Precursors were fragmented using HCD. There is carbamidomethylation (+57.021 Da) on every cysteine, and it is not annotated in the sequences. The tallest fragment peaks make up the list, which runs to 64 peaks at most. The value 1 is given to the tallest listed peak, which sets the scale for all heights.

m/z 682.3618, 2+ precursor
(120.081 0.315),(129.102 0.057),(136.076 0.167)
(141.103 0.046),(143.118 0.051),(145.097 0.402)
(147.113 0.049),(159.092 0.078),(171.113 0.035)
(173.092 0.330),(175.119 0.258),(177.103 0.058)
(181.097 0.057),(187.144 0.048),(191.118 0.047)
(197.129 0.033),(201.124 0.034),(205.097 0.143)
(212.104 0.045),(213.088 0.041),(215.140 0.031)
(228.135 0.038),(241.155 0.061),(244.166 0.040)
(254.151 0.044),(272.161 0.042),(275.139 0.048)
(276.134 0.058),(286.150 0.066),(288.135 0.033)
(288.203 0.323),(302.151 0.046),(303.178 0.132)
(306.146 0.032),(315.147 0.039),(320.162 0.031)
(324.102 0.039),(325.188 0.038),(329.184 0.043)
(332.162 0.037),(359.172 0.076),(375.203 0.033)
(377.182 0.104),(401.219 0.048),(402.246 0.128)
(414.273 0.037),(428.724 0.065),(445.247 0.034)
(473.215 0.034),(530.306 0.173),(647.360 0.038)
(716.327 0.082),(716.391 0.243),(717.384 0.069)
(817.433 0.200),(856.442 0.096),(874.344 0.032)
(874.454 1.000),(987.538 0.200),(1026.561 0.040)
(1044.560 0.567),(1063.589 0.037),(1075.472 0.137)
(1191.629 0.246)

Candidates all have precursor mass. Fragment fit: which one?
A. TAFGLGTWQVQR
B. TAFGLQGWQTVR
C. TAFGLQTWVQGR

TAFGLGTWQVQR, labeled A. Matching the b and y ions to the spectrum gives 13 for A, 8 for B and 8 for C.

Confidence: 0.99
Peak labels: 120.08 -> immonium F, 143.12 -> int(GL-CO), 145.10 -> a2, 159.09 -> immonium W, 171.11 -> int(GL), 173.09 -> b2, 175.12 -> y1, 177.10 -> int(FG-CO), 205.10 -> int(FG), 228.14 -> int(QV), 254.15 -> int(LGT-H2O), 272.16 -> int(LGT), 276.13 -> int(AFG), 286.15 -> y2-NH3, 288.14 -> int(TW), 302.15 -> b3-H2O, 303.18 -> y2, 315.15 -> int(WQ), 320.16 -> b3, 329.18 -> int(GLGT), 359.17 -> b4-H2O, 375.20 -> int(FGLG), 377.18 -> b4, 402.25 -> y3, 428.72 -> y7-H2O 2+, 473.22 -> int(GTWQ), 530.31 -> y4, 716.39 -> y5, 817.43 -> y6, 856.44 -> y7-H2O, 874.45 -> y7, 987.54 -> y8, 1044.56 -> y9, 1191.63 -> y10